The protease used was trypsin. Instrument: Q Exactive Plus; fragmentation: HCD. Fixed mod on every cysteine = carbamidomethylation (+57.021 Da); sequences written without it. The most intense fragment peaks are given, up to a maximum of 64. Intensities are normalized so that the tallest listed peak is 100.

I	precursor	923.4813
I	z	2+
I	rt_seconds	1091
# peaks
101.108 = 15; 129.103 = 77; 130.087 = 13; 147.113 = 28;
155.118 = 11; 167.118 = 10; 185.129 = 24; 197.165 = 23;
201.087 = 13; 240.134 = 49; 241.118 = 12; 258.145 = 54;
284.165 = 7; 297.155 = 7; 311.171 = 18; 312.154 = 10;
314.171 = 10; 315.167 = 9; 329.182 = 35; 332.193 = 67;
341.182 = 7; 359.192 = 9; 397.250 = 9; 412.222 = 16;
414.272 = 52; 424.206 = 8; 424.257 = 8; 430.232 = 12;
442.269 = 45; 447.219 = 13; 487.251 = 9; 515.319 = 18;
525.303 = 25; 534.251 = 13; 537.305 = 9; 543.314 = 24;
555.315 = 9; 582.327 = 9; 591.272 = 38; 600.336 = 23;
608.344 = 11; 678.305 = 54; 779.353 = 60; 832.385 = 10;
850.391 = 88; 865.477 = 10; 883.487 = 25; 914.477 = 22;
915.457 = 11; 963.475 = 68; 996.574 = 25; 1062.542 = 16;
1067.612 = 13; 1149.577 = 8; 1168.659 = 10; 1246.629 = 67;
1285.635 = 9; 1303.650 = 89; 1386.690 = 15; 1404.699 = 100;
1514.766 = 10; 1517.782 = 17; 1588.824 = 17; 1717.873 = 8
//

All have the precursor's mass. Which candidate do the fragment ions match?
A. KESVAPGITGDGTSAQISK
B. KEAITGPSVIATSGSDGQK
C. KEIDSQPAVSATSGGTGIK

B, KEAITGPSVIATSGSDGQK. Matches among the b and y ions: 6 for A, 27 for B and 4 for C.

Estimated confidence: 0.99
Peak identities: 1404.699 (y15), 1303.650 (y14), 850.391 (y9), 129.103 (y1-18), 963.475 (y10), 1246.629 (y13), 332.193 (y3), 779.353 (y8), 678.305 (y7), 258.145 (b2), 414.272 (a4), 240.134 (b2-18), 442.269 (b4), 591.272 (y6), 329.182 (b3), 147.113 (y1), 525.303 (b5-18), 883.487 (b9), 996.574 (b10), 543.314 (b5), 185.129 (int(AI)), 600.336 (b6), 914.477 (precursor-18^2+), 311.171 (b3-18), 515.319 (a5), 1517.782 (y16), 1588.824 (y17), 1062.542 (y11), 101.108 (a1), 1386.690 (y15-18), 201.087 (int(EA)), 130.087 (y1-17), 534.251 (y5), 1067.612 (b11), 447.219 (y4), 241.118 (b2-17), 832.385 (y9-18), 1514.766 (b16), 312.154 (b3-17), 314.171 (int(EAI)), 865.477 (b9-18), 1168.659 (b12), 1285.635 (y14-18), 315.167 (y3-17), 582.327 (b6-18), 1149.577 (y12), 1717.873 (y18), 424.257 (b4-18), 341.182 (int(GPSV))